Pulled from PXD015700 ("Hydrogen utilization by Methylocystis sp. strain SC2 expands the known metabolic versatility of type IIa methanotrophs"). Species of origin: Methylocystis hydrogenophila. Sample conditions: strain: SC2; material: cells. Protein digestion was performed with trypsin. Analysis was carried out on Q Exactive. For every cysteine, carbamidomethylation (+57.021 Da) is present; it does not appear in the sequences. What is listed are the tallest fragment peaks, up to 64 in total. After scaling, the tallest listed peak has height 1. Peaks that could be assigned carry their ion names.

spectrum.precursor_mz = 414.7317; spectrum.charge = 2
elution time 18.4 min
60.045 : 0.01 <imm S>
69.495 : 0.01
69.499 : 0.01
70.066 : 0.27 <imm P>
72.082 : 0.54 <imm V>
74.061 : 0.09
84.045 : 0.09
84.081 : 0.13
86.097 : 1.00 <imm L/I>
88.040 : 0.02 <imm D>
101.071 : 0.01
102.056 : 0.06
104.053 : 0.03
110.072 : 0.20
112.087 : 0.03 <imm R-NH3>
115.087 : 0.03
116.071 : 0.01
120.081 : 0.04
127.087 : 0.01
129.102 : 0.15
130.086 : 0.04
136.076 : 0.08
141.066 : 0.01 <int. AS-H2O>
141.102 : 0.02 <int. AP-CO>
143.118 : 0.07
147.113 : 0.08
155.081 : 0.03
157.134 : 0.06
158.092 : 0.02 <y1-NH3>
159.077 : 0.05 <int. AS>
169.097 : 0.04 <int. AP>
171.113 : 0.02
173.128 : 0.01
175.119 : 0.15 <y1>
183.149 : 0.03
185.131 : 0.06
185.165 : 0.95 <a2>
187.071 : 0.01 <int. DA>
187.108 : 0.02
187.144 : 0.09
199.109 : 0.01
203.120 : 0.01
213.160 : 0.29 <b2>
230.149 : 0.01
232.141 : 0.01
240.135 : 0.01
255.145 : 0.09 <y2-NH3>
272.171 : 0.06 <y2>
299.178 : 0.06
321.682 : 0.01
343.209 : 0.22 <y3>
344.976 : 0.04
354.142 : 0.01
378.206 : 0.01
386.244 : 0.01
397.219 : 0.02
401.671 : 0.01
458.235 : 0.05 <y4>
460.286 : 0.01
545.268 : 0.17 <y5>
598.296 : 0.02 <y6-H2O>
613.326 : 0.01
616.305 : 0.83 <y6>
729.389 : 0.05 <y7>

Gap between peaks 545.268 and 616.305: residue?
Measured gap 71.037 versus residue mass 71.037: a match to alanine (A).

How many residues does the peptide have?
Residues: 8.

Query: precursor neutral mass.
The expression (m/z − 1.00728) × 2 evaluates to 827.449 Da.

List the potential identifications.
VIASDAPR
Posterior probability: 0.99
Other possibilities: none close

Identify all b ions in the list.
b2.

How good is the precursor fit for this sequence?
The m/z should be 414.7323 in theory, so the error is -1.5 ppm.